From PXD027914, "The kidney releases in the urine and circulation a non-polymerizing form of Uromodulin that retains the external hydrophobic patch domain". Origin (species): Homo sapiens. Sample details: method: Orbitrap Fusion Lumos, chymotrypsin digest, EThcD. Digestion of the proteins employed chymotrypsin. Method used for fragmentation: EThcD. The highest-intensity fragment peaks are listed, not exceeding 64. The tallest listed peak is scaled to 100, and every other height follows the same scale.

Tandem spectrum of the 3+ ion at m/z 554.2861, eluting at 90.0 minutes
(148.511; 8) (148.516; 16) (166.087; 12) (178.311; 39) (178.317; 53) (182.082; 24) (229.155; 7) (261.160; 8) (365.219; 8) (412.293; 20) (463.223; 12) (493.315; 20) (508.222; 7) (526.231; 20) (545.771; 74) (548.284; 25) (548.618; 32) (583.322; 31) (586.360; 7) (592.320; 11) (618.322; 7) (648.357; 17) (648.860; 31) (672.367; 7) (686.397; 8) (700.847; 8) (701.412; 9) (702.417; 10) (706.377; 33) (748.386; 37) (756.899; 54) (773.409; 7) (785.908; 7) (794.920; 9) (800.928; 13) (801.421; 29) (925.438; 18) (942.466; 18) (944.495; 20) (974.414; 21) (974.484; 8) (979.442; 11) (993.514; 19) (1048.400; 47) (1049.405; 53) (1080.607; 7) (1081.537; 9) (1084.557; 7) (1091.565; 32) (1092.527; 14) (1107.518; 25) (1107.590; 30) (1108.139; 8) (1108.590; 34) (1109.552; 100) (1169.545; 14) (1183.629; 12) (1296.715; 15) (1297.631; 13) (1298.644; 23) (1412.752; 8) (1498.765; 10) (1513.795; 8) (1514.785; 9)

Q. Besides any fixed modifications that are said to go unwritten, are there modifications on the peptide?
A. No modification to report.

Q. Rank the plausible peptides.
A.
#1 FLSKHMPPEVLDTF (99%)

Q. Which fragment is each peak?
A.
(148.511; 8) [unknown] (148.516; 16) [unknown] (166.087; 12) [y1] (178.311; 39) [unknown] (178.317; 53) [unknown] (182.082; 24) [unknown] (229.155; 7) [unknown] (261.160; 8) [b2] (365.219; 8) [c3] (412.293; 20) [unknown] (463.223; 12) [unknown] (493.315; 20) [c4] (508.222; 7) [unknown] (526.231; 20) [unknown] (545.771; 74) [unknown] (548.284; 25) [prec-H2O(3+)] (548.618; 32) [prec-H2O(3+) iso1] (583.322; 31) [unknown] (586.360; 7) [unknown] (592.320; 11) [c10(2+)] (618.322; 7) [unknown] (648.357; 17) [unknown] (648.860; 31) [c11(2+)] (672.367; 7) [unknown] (686.397; 8) [unknown] (700.847; 8) [y12(2+)] (701.412; 9) [unknown] (702.417; 10) [unknown] (706.377; 33) [c12(2+)] (748.386; 37) [b13(2+)] (756.899; 54) [c13(2+)] (773.409; 7) [unknown] (785.908; 7) [unknown] (794.920; 9) [unknown] (800.928; 13) [unknown] (801.421; 29) [unknown] (925.438; 18) [unknown] (942.466; 18) [unknown] (944.495; 20) [unknown] (974.414; 21) [unknown] (974.484; 8) [unknown] (979.442; 11) [unknown] (993.514; 19) [unknown] (1048.400; 47) [unknown] (1049.405; 53) [unknown] (1080.607; 7) [unknown] (1081.537; 9) [unknown] (1084.557; 7) [c9] (1091.565; 32) [unknown] (1092.527; 14) [unknown] (1107.518; 25) [unknown] (1107.590; 30) [unknown] (1108.139; 8) [unknown] (1108.590; 34) [unknown] (1109.552; 100) [unknown] (1169.545; 14) [z10] (1183.629; 12) [c10] (1296.715; 15) [c11] (1297.631; 13) [z11] (1298.644; 23) [z11+H] (1412.752; 8) [unknown] (1498.765; 10) [z13+H] (1513.795; 8) [unknown] (1514.785; 9) [unknown]

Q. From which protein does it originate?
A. Protocadherin-12 (PCDH12, Q9NPG4), residues 282 to 295.